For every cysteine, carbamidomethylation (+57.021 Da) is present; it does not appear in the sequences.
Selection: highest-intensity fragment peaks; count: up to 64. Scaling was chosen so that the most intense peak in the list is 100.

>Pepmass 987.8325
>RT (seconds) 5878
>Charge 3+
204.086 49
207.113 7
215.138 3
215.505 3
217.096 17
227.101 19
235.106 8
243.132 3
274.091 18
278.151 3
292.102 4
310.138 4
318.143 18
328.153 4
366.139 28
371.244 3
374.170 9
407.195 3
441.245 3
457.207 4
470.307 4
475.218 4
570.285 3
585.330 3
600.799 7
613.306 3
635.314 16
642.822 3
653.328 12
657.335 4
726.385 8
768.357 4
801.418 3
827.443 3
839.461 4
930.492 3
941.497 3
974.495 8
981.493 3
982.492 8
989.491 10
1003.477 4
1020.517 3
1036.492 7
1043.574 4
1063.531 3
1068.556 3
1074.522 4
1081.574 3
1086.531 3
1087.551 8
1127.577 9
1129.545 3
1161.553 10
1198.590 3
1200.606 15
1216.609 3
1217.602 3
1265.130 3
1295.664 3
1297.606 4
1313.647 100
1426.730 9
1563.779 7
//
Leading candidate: FSTPEFTILNTFHIPSFTIDFVEMK
Est. probability: 0.99
Lower-ranked matches: none in contention
PTMs: none; Theoretical neutral mass: 2960.4670 Da; Precursor mass error: +2.9 ppm; Cleavages seen: 13 of 24; Taxon: Homo sapiens; Neutral mass: 2960.476 Da; Residues the ladder does not order: F1-S2, T3-P4, F6-F12, T18-I19, F21-V22, M24-K25
Fragment matches: 207.113 -> a(2), 215.138 -> internal TI, 217.096 -> b(2)-H2O, 227.101 -> internal PE, 235.106 -> b(2), 278.151 -> y(2), 318.143 -> b(3)-H2O, 374.170 -> internal PEF, 407.195 -> y(3), 475.218 -> internal TPEF, 635.314 -> y(5)-H2O, 653.328 -> y(5), 657.335 -> y(11)^2, 768.357 -> y(6), 981.493 -> b(17)-H2O^2, 982.492 -> y(8), 1129.545 -> y(9), 1198.590 -> y(10)-H2O, 1200.606 -> y(20)^2, 1216.609 -> y(10), 1217.602 -> y(10) isotope, 1265.130 -> y(21)^2, 1313.647 -> y(11), 1426.730 -> y(12), 1563.779 -> y(13)

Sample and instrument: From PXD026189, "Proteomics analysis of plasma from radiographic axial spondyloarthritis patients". Species sampled: Homo sapiens. Protease for the digest: trypsin. Data acquired on Q Exactive HF.